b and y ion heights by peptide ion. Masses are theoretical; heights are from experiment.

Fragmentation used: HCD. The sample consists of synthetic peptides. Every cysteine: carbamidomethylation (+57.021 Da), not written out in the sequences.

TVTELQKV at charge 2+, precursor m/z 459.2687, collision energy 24
118.086 [6] (y1)
201.123 [37] (b2)
246.181 [5] (y2)
302.171 [3] (b3)
359.211 [5] (y6++)
374.240 [2] (y3)
400.729 [4] (b7++)
408.745 [1] (y7++)
487.324 [6] (y4)
544.298 [2] (b5)
616.366 [6] (y5)
717.414 [100] (y6)
816.483 [2] (y7)

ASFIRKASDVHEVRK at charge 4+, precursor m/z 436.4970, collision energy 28
147.113 [3] (y1)
159.076 [8] (b2)
334.696 [16] (y5++)
384.230 [39] (y6++)
402.282 [6] (y3)
404.888 [1] (b11+++)
442.253 [4] (y11+++)
479.948 [15] (y12+++)
485.259 [2] (y8++)
488.764 [12] (b9++)
520.778 [3] (y9++)
528.970 [77] (y13+++)
531.325 [14] (y4)
538.298 [2] (b10++)
557.981 [100] (y14+++)
584.825 [2] (y10++)
606.828 [1] (b11++)
668.384 [4] (y5)

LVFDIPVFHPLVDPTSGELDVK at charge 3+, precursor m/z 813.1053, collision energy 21
213.160 [41] (b2)
246.181 [3] (y2)
360.228 [3] (b3)
473.248 [2] (y9++)
475.255 [14] (b4)
588.339 [20] (b5)
685.364 [3] (y13++)
753.894 [2] (y14++)
784.460 [1] (b7)
795.440 [3] (b14++)
827.428 [2] (y15++)
876.962 [1] (y16++)
925.488 [100] (y17++)
945.489 [6] (y9)
982.030 [12] (y18++)
982.512 [13] (b18++)
1039.544 [20] (y19++)
1060.516 [2] (y10)
1113.078 [95] (y20++)
1162.612 [3] (y21++)
1369.721 [2] (y13)

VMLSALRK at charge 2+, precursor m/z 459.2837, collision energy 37
147.113 [3] (y1)
231.116 [34] (b2)
244.171 [1] (y4++)
287.687 [3] (y5++)
303.214 [4] (y2)
344.229 [4] (y6++)
409.749 [3] (y7++)
416.298 [6] (y3)
487.335 [17] (y4)
574.367 [85] (y5)
687.451 [100] (y6)
818.492 [28] (y7)

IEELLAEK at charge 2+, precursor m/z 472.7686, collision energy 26
147.113 [4] (y1)
243.134 [47] (b2)
276.155 [7] (y2)
347.193 [17] (y3)
372.177 [10] (b3)
460.277 [14] (y4)
485.261 [4] (b4)
573.361 [19] (y5)
702.403 [100] (y6)
831.446 [80] (y7)

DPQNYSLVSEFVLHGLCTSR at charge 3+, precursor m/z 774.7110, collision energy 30
175.119 [18] (y1)
213.087 [17] (b2)
341.146 [26] (b3)
363.199 [6] (y3)
415.701 [31] (y7++)
455.188 [27] (b4)
472.243 [7] (y8++)
521.777 [6] (y9++)
523.229 [18] (y4)
595.311 [16] (y10++)
618.252 [24] (b5)
636.313 [14] (y5)
659.832 [7] (y11++)
693.335 [92] (y6)
703.348 [72] (y12++)
752.882 [58] (y13++)
809.424 [43] (y14++)
830.394 [86] (y7)
852.941 [100] (y15++)
900.452 [6] (b16++)
934.472 [56] (y16++)
943.478 [68] (y8)
991.494 [58] (y17++)
1042.546 [28] (y9)
1055.523 [7] (y18++)
1189.615 [21] (y10)
1318.657 [15] (y11)
1405.689 [32] (y12)
1504.758 [8] (y13)

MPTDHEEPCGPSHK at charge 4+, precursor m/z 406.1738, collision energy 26
147.113 [4] (y1)
234.632 [4] (y4++)
263.143 [4] (y5++)
284.172 [4] (y2)
356.142 [2] (b6++)
371.204 [4] (y3)
391.684 [40] (y7++)
393.173 [2] (y10+++)
420.663 [4] (b7++)
465.198 [8] (y12+++)
468.257 [14] (y4)
469.190 [2] (b8++)
497.549 [100] (y13+++)
520.727 [2] (y9++)
525.278 [27] (y5)
589.256 [6] (y10++)
646.770 [6] (y11++)
685.309 [9] (y6)
697.294 [14] (y12++)
711.277 [2] (b6)
782.361 [21] (y7)
840.319 [2] (b7)
911.404 [2] (y8)

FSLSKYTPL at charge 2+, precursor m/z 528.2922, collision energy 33
229.155 [100] (y2)
235.108 [27] (b2)
330.202 [6] (y3)
348.192 [2] (b3)
435.224 [5] (b4)
563.319 [3] (b5)
621.361 [6] (y5)
708.393 [29] (y6)
726.382 [6] (b6)
821.477 [14] (y7)
827.430 [18] (b7)
908.509 [11] (y8)

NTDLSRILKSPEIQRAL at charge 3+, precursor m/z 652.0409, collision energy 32
216.098 [38] (b2)
331.125 [21] (b3)
444.209 [6] (b4)
531.241 [6] (b5)
712.441 [38] (y12++)
755.957 [100] (y13++)
812.499 [32] (y14++)
870.012 [62] (y15++)
920.536 [6] (y16++)

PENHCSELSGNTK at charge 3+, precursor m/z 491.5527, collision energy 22
147.113 [5] (y1)
227.103 [9] (b2)
239.606 [8] (b4++)
248.160 [2] (y2)
253.632 [5] (y5++)
310.174 [11] (y6++)
319.621 [30] (b5++)
341.146 [2] (b3)
362.203 [2] (y3)
363.137 [28] (b6++)
419.225 [21] (y4)
427.659 [100] (b7++)
478.204 [16] (b4)
484.201 [64] (b8++)
498.227 [33] (y9++)
506.257 [95] (y5)
527.717 [13] (b9++)
556.227 [2] (b10++)
566.756 [5] (y10++)
613.249 [10] (b11++)
619.341 [61] (y6)
623.778 [23] (y11++)
663.773 [5] (b12++)
688.299 [38] (y12++)
748.384 [23] (y7)
835.416 [27] (y8)
854.310 [25] (b7)
967.394 [2] (b8)
995.446 [6] (y9)